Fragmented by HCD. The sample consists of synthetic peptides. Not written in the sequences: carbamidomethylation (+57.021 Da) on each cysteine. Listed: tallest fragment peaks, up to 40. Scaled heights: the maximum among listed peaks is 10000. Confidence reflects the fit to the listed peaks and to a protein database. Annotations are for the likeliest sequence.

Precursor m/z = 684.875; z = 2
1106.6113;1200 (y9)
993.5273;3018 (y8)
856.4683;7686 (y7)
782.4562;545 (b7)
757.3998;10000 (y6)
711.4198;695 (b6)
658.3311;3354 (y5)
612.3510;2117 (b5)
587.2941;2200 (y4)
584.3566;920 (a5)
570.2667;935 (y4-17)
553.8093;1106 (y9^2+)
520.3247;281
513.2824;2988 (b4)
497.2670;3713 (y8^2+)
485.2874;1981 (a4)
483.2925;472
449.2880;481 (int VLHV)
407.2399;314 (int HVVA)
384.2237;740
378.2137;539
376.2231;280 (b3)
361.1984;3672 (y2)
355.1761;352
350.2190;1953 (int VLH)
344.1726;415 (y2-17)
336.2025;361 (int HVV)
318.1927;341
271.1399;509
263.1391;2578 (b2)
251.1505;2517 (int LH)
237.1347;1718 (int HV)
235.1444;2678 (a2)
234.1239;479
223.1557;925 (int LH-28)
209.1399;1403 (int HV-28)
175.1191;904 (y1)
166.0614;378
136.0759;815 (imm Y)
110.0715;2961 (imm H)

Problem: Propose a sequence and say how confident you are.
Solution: YVLHVVAPEWR
Chance of being right: 0.99

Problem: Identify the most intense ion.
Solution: The peak at m/z 757.3998 comes from y6, that is, the last 6 residues (VAPEWR), charge 1+.

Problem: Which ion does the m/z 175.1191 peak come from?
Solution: Ion: y1. m/z: 175.1191. Corresponds to the last residue (R), charge 1+.

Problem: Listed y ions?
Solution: y1, y2, y4, y5, y6, y7, y8 and y9.